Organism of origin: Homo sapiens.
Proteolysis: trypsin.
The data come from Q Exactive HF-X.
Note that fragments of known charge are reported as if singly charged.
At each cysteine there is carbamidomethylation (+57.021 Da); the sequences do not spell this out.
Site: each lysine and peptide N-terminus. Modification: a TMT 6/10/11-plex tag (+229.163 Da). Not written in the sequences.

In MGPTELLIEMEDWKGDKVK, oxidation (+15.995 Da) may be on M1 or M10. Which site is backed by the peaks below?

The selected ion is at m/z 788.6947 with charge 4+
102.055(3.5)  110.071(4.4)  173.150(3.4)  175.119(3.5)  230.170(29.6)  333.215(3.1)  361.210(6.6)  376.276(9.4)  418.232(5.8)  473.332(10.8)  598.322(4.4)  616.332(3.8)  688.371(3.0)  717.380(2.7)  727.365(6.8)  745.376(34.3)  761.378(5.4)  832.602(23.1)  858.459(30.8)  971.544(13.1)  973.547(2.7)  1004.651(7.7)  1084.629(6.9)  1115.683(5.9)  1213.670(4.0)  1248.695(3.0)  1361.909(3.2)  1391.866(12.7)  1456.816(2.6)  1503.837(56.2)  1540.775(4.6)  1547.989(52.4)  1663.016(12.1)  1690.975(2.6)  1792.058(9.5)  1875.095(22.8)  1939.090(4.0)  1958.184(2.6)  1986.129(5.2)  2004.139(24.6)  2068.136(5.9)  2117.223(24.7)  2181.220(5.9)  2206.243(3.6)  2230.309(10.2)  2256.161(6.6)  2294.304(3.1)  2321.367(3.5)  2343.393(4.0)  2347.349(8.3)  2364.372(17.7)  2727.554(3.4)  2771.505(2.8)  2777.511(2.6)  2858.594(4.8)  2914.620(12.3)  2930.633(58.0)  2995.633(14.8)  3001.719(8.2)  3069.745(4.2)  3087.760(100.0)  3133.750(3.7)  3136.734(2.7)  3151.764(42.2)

Localization to M10 is in line with b5 at 745.376, b6 at 858.459 and b7 at 971.544; localization to M1 is not. M10 is the site: MGPTELLIEM(+15.99)EDWKGDKVK.

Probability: 99%
Ions assigned: 1547.989 [y7] | 3151.764 [p] | 745.376 [b5] | 858.459 [b6] | 230.170 [whole tag] | 2117.223 [y12-CH4SO] | 2004.139 [y11-CH4SO] | 832.602 [y3] | 1875.095 [y10-CH4SO] | 971.544 [b7] | 1663.016 [y8] | 2230.309 [y13-CH4SO] | 1792.058 [y9] | 376.276 [y1] | 1004.651 [y5] | 1084.629 [b8] | 727.365 [b5-H2O] | 361.210 [b1] | 2256.161 [b16-CH4SO] | 2068.136 [y11] | 2181.220 [y12] | 418.232 [b2] | 1540.775 [b12-CH4SO] | 598.322 [b4-H2O] | 1213.670 [b9] | 2343.393 [y14-CH4SO] | 1939.090 [y10] | 616.332 [b4] | 102.055 [E immonium] | 2727.554 [y18-CH4SO] | 1361.909 [y6] | 333.215 [a1] | 2294.304 [y13] | 717.380 [a5]